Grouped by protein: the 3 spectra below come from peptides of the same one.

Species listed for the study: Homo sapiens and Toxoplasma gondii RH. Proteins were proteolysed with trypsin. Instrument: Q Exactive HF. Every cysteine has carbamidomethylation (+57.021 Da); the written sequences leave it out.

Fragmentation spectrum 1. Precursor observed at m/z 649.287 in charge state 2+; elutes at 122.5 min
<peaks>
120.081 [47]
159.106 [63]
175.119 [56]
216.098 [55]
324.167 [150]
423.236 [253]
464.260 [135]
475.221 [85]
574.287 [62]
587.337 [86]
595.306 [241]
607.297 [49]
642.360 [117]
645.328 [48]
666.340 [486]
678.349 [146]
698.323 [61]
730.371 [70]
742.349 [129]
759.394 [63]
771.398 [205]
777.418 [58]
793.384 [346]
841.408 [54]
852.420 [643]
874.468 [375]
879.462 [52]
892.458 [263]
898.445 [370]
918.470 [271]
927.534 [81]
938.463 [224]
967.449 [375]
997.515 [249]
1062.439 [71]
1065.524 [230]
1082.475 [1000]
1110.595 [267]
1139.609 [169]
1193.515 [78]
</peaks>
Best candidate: SQDDWAMFAAR
Match probability: 0.99
Assignments: 120.081 = F immonium, 175.119 = y1, 216.098 = b2, 464.260 = y4, 475.221 = y8-H2O++, 595.306 = y5, 666.340 = y6, 852.420 = y7, 967.449 = y8, 1082.475 = y9, 1193.515 = y10-NH3
Further peaks fit a co-eluting peptide: SVHVPSGEVLPVYDVAM(ox)K (3+), giving 324.167 = b3, 423.236 = b4, 742.349 = y6, 793.384 = b8, 841.408 = y7, 892.458 = b9, 938.463 = y8

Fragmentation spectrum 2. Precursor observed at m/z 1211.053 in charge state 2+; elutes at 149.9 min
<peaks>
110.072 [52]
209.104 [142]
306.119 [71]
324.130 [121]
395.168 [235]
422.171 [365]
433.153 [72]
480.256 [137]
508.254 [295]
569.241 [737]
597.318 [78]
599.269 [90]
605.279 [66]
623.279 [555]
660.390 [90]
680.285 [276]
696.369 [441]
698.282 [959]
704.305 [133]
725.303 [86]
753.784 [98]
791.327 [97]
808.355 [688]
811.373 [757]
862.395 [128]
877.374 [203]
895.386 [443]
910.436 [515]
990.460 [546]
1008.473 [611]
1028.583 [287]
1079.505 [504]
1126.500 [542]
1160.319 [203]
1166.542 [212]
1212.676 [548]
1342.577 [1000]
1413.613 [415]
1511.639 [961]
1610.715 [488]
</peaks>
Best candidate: HADALDGQSLASETDVIEFCDK
Match probability: 0.99
Assignments: 110.072 = H immonium, 209.104 = b2, 306.119 = b3-H2O, 324.130 = b3, 395.168 = b4, 422.171 = y3, 433.153 = int. SETD, 480.256 = a5, 508.254 = b5, 569.241 = y4, 605.279 = b6-H2O, 623.279 = b6, 698.282 = y5, 791.327 = b8-NH3, 808.355 = b8, 811.373 = y6, 862.395 = b17++, 877.374 = b9-H2O, 895.386 = b9, 910.436 = y7, 990.460 = b10-H2O, 1008.473 = b10, 1079.505 = b11, 1126.500 = y9, 1166.542 = b12, 1342.577 = y11, 1413.613 = y12, 1511.639 = b15, 1610.715 = b16

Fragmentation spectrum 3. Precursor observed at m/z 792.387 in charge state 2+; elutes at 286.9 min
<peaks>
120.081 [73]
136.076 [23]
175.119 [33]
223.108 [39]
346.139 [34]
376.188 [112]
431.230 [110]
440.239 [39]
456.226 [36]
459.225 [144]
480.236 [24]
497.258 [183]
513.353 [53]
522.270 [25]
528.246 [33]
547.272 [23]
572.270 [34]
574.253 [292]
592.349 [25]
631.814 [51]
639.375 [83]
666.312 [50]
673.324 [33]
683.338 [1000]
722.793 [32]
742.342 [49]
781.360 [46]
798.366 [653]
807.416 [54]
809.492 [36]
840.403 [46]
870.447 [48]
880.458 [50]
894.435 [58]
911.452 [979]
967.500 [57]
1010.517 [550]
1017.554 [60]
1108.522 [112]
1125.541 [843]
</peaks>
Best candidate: (pyro)-QSFLDVLDWGHQR
Match probability: 0.99
Assignments: 120.081 = F immonium, 175.119 = y1, 346.139 = b3, 376.188 = int. FLD, 431.230 = a4, 440.239 = y3, 456.226 = y7++, 459.225 = b4, 480.236 = y4-NH3, 497.258 = y4, 574.253 = b5, 666.312 = y5-NH3, 673.324 = b6, 683.338 = y5, 798.366 = y6, 894.435 = y7-NH3, 911.452 = y7, 1010.517 = y8, 1108.522 = y9-NH3, 1125.541 = y9

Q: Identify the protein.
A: Translocation protein SEC62 (BN1205_014210, A0A0F7UQZ1, Toxoplasma gondii).

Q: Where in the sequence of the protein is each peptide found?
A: HADALDGQSLASETDVIEFCDK (62-83), SQDDWAMFAAR (230-240), QSFLDVLDWGHQR (269-281).

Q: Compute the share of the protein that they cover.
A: Together they cover 46 out of 390 residues (12%).